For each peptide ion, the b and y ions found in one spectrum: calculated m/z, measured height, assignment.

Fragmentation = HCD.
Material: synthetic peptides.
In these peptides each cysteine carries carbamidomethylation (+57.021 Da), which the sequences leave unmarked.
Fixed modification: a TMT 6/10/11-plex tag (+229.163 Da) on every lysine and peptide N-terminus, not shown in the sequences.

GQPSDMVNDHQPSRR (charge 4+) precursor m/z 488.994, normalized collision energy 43
415.250  100 "b2+", 390.715  59 "y6++", 175.119  48 "y1+", 287.192  31 "b1+", 714.362  27 "b5+", 505.250  16 "y8++",
515.305  16 "y4+", 554.784  9 "y9++", 620.304  9 "y10++", 448.228  4 "y7++", 677.818  4 "y11++", 322.185  3 "y5++",
599.335  3 "b4+", 643.363  3 "y5+", 258.156  2 "y4++", 721.334  2 "y12++", 845.402  2 "b6+", 331.220  1 "y2+",
780.422  1 "y6+"

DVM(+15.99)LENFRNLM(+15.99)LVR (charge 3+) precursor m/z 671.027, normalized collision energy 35
175.119  100 "y1+", 345.197  38 "b1+", 591.301  23 "b3+", 589.827  22 "y9++", 444.266  21 "b2+", 812.905  13 "b11++",
704.385  12 "b4+", 739.387  12 "b10++", 682.845  10 "b9++", 387.271  9 "y3+", 761.434  9 "y6+", 833.428  9 "b5+",
274.187  7 "y2+", 710.890  6 "y11++", 869.447  6 "b12++", 625.824  5 "b8++", 647.391  5 "y5+", 654.348  5 "y10++",
918.981  5 "b13++", 833.942  3 "y13++", 947.471  3 "b6+", 534.307  2 "y4+"

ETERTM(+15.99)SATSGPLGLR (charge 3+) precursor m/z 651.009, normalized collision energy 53
175.119  100 "y1+", 359.213  64 "b1+", 589.303  48 "b3+", 460.260  47 "b2+", 699.415  22 "y7+", 612.383  20 "y6+",
345.224  17 "y3+", 373.206  12 "b4++", 555.361  10 "y5+", 871.500  10 "y9+", 458.309  9 "y4+", 800.462  8 "y8+",
958.532  8 "y10+", 288.203  7 "y2+", 278.184  2 "y5++", 423.730  2 "b5++", 540.763  2 "b7++", 745.404  2 "b4+",
576.282  1 "b8++"

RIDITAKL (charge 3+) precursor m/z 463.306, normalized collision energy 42
307.695  100 "b3++", 489.360  19 "y2+", 560.397  19 "y3+", 193.639  15 "b1++", 661.445  15 "y4+", 614.382  14 "b3+",
132.102  6 "y1+", 414.761  6 "b5++", 774.529  6 "y5+", 450.279  4 "b6++", 899.551  4 "b6+", 364.237  3 "b4++",
828.514  3 "b5+", 245.184  2 "y2++", 250.181  2 "b2++", 499.355  2 "b2+", 501.823  2 "y7++", 727.466  2 "b4+",
1002.640  1 "y7+"

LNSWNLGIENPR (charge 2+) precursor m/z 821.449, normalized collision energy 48
272.172  100 "y2+", 175.119  93 "y1+", 343.254  83 "b1+", 457.297  81 "b2+", 544.329  73 "b3+", 844.451  53 "b5+",
386.215  42 "y3+", 730.409  22 "b4+", 685.363  14 "y6+", 1014.557  14 "b7+", 515.257  8 "y4+", 957.536  8 "b6+",
798.447  7 "y7+", 912.490  7 "y8+", 628.341  3 "y5+", 1185.601  3 "y10+", 650.326  2 "y11++"

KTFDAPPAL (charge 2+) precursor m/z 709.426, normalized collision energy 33
559.834  100 "b6++", 475.789  85 "b4++", 397.245  81 "y4+", 511.308  59 "b5++", 643.879  38 "b8++", 1021.608  33 "b5+",
950.571  28 "b4+", 300.192  14 "y3+", 608.361  11 "b7++", 468.282  5 "y5+", 587.428  4 "b1+", 688.476  2 "b2+",
835.544  2 "b3+", 1118.661  1 "b6+"

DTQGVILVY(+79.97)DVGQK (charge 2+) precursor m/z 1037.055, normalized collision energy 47
631.325  100 "b4+", 345.197  68 "b1+", 730.393  53 "b5+", 376.276  45 "y1+", 574.303  36 "b3+", 446.245  29 "b2+",
561.356  27 "y3+", 843.477  24 "b6+", 660.424  15 "y4+", 956.561  13 "b7+", 504.334  8 "y2+"

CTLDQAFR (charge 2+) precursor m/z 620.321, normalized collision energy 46
175.119  100 "y1+", 719.360  52 "b4+", 521.283  34 "y4+", 491.249  32 "b2+", 390.201  25 "b1+", 604.333  13 "b3+",
847.418  12 "b5+", 393.224  10 "y3+", 322.187  7 "y2+", 749.394  2 "y6+"

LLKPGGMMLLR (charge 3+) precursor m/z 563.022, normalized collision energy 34
407.302  100 "b3++", 700.432  98 "b9++", 643.890  95 "b8++", 175.119  83 "y1+", 874.464  63 "y8+", 578.370  54 "b7++",
672.906  46 "y10++", 756.974  44 "b10++", 343.254  26 "b1+", 616.364  22 "y9++", 456.338  19 "b2+", 512.850  14 "b6++",
437.736  5 "y8++", 288.203  4 "y2+", 532.328  4 "y4+", 777.411  4 "y7+", 484.339  3 "b5++", 720.390  3 "y6+",
401.287  2 "y3+"

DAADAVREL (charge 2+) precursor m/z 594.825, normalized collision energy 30
602.298  100 "b4+", 587.351  98 "y5+", 464.756  46 "b7++", 673.335  30 "b5+", 529.277  26 "b8++", 345.197  25 "b1+",
844.452  22 "y8+", 772.404  15 "b6+", 773.415  9 "y7+", 416.234  8 "b2+", 487.271  6 "b3+", 417.246  4 "y3+",
261.145  3 "y2+", 702.378  3 "y6+", 132.102  2 "y1+"

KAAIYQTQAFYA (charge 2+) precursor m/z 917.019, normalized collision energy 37
567.358  100 "b6++", 617.882  64 "b7++", 681.911  59 "b8++", 729.502  31 "b3+", 842.586  27 "b4+", 717.429  25 "b9++",
587.428  19 "b1+", 253.118  18 "y2+", 658.465  15 "b2+", 1005.650  15 "b5+", 1133.708  13 "b6+", 1234.756  5 "b7+",
1362.815  3 "b8+", 790.964  1 "b10++", 1433.852  1 "b9+"

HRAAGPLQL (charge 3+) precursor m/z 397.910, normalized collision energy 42
361.717  100 "b5++", 410.243  35 "b6++", 132.102  21 "y1+", 333.206  14 "b4++", 722.426  12 "b5+", 262.169  8 "b2++",
367.229  5 "b1+", 297.687  4 "b3++", 466.785  3 "b7++", 523.330  1 "b2+"

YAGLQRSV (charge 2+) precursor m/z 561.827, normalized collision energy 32
459.772  100 "b6++", 634.376  63 "b4+", 521.292  48 "b3+", 730.421  45 "y7+", 393.234  44 "b1+", 503.288  34 "b7++",
205.118  33 "y2+", 762.435  33 "b5+", 464.271  25 "b2+", 659.383  22 "y6+", 361.219  7 "y3+", 118.086  5 "y1+",
602.362  3 "y5+"

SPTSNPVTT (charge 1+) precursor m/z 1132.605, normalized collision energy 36
716.378  100 "b5+", 317.202  61 "b1+", 602.335  36 "b4+", 813.430  25 "b6+", 515.303  22 "b3+", 912.499  15 "b7+",
417.234  8 "y4+", 1013.547  6 "b8+", 221.113  4 "y2+", 816.410  4 "y8+", 414.255  2 "b2+"